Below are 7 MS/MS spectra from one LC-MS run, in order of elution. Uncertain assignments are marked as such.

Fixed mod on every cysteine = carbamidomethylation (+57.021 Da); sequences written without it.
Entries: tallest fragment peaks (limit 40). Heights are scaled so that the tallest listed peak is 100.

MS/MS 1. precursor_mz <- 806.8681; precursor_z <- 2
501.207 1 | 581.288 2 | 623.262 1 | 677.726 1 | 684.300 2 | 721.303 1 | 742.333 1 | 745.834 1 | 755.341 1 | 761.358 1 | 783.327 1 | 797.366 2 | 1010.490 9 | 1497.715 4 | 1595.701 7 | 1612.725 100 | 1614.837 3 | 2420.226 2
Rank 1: DLVCDGRPHCLDR
Estimated probability: 90%
Other contenders: -
PTMs: only the fixed ones; Calculated mass: 1611.7246 Da
Fragment ions:
| m/z | ion |
|---|---|
| 684.300 | y11-NH3(2+) |
| 797.366 | y6 |
| 1010.490 | y8 |
| 1497.715 | y12 |
| 1612.725 | precursor |

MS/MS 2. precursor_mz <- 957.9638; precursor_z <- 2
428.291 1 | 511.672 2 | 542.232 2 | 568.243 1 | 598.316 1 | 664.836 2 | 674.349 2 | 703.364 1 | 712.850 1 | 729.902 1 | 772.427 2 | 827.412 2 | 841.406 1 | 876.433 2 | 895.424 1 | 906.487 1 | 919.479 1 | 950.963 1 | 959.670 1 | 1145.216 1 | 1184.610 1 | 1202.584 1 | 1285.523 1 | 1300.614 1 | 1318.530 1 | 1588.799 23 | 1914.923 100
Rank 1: YYPSGYHYIRPFHSK
Estimated probability: 90%
Other contenders: -
PTMs: none; Calculated mass: 1913.9213 Da
Fragment ions:
| m/z | ion |
|---|---|
| 542.232 | internal PSGYH |
| 568.243 | b5 |
| 674.349 | y10(2+) |
| 841.406 | b13(2+) |
| 876.433 | y14(2+) |
| 1184.610 | y9 |
| 1300.614 | b10 |
| 1588.799 | y13 |
| 1914.923 | precursor |

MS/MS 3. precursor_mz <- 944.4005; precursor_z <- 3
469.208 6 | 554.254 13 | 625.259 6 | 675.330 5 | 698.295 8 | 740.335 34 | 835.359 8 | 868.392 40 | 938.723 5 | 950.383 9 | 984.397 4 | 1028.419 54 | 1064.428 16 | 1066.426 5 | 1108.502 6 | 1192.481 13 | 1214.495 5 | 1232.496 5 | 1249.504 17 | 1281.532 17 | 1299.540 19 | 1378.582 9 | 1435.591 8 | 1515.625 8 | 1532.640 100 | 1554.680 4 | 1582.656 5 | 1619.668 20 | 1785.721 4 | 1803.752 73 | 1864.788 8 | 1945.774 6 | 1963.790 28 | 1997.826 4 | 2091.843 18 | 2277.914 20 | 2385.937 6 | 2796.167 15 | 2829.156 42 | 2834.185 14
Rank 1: HDSTLWQCPSSPWGKNDCDNEVAK
Estimated probability: 90%
Other contenders: -
PTMs: only the fixed ones; Calculated mass: 2830.2075 Da
Fragment ions:
| m/z | ion |
|---|---|
| 554.254 | b5 |
| 675.330 | y6 |
| 740.335 | b6 |
| 835.359 | y7 |
| 868.392 | b7 |
| 938.723 | precursor-NH3(3+) |
| 950.383 | y8 |
| 1028.419 | b8 |
| 1064.428 | y9 |
| 1281.532 | b11-H2O |
| 1299.540 | b11 |
| 1378.582 | b12-H2O |
| 1554.680 | a13 |
| 1582.656 | b13 |
| 1864.788 | b16-NH3 |
| 2385.937 | b20 |

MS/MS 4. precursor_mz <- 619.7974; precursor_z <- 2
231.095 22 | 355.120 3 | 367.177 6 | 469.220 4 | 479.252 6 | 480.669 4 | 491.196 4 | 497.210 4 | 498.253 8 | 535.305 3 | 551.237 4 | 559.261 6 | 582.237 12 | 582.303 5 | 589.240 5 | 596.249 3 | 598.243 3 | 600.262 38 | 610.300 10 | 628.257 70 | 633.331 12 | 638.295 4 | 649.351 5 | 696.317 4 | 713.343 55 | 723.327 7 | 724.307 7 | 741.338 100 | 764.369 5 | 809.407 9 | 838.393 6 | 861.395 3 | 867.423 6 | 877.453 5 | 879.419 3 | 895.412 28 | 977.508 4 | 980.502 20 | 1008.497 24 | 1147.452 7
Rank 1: MMLDHLPGLPD
Estimated probability: 99%
Other contenders: -
PTMs: none; Calculated mass: 1237.5835 Da
Fragment ions:
| m/z | ion |
|---|---|
| 231.095 | y2 |
| 491.196 | b4 |
| 498.253 | y5 |
| 600.262 | a5 |
| 628.257 | b5 |
| 713.343 | a6 |
| 723.327 | b6-H2O |
| 741.338 | b6 |
| 838.393 | b7 |
| 867.423 | a8 |
| 895.412 | b8 |
| 980.502 | a9 |
| 1008.497 | b9 |

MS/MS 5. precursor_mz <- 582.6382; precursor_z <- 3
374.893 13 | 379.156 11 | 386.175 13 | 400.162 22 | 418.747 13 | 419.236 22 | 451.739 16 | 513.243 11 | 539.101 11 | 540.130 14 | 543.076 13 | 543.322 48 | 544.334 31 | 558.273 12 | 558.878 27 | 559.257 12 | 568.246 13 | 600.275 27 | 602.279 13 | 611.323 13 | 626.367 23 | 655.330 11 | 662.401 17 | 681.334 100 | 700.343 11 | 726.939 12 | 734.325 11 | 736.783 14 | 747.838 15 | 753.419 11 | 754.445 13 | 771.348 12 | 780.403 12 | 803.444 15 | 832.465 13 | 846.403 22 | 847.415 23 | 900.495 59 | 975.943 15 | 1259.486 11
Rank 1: DFHISVFPLM[Oxidation]PWLK
Estimated probability: 90%
Other contenders: -
PTMs: oxidation on M10; Calculated mass: 1744.9011 Da
Fragment ions:
| m/z | ion |
|---|---|
| 400.162 | b3 |
| 513.243 | b4 |
| 543.322 | y4 |
| 600.275 | b5 |
| 626.367 | y5-CH4SO |
| 681.334 | b6-H2O |
| 803.444 | y6 |
| 846.403 | b7 |
| 900.495 | y7 |

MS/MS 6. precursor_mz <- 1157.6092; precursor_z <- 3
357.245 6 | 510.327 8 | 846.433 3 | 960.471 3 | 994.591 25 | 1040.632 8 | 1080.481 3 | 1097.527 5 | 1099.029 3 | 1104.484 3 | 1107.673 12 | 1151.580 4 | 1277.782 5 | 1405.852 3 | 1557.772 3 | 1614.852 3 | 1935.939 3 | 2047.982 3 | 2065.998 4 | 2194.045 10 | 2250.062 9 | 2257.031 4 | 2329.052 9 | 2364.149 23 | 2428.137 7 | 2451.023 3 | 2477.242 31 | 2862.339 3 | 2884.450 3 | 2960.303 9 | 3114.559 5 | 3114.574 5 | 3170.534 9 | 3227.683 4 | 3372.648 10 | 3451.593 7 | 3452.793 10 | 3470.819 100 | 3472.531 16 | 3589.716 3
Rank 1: TPDLSQDVLDKFTEFSLEQGILPENIAILPK
Estimated probability: 60%
Other contenders: something unlisted, probability 40%
Fragment ions:
| m/z | ion |
|---|---|
| 357.245 | y3 |
| 960.471 | b17-NH3(2+) |
| 994.591 | y9 |
| 1097.527 | b19(2+) |
| 1107.673 | y10 |
| 1277.782 | y12 |
| 1405.852 | y13 |
| 1557.772 | b28(2+) |
| 2047.982 | b18-H2O |
| 2065.998 | b18 |
| 2194.045 | b19 |
| 2364.149 | b21 |
| 2477.242 | b22 |
| 3114.574 | b28 |
| 3227.683 | b29 |
| 3470.819 | precursor |

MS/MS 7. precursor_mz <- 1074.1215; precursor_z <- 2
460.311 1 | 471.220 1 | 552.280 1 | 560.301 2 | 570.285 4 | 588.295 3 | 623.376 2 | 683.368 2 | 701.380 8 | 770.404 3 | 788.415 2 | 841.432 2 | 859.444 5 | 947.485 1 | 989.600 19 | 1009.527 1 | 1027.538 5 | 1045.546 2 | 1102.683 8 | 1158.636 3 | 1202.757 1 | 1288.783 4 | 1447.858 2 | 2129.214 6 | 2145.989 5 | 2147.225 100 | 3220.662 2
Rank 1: LSSGGSVLSASVLPGLVYSILK
Estimated probability: 90%
Other contenders: -
PTMs: none; Calculated mass: 2146.2249 Da
Fragment ions:
| m/z | ion |
|---|---|
| 460.311 | y4 |
| 471.220 | b6-H2O |
| 560.301 | a7 |
| 570.285 | b7-H2O |
| 588.295 | b7 |
| 623.376 | y5 |
| 683.368 | b8-H2O |
| 701.380 | b8 |
| 770.404 | b9-H2O |
| 788.415 | b9 |
| 841.432 | b10-H2O |
| 859.444 | b10 |
| 989.600 | y9 |
| 1027.538 | b12-H2O |
| 1045.546 | b12 |
| 1102.683 | y10 |
| 1158.636 | b13 |
| 1288.783 | y12 |
| 2147.225 | precursor |

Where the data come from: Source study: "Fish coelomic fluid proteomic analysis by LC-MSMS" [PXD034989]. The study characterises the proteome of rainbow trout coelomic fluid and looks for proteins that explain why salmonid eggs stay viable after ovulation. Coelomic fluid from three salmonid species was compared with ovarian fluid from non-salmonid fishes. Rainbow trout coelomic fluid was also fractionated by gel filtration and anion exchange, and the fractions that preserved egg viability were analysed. Digestion was done with trypsin. The mass spectrometer used for acquisition was timsTOF Pro.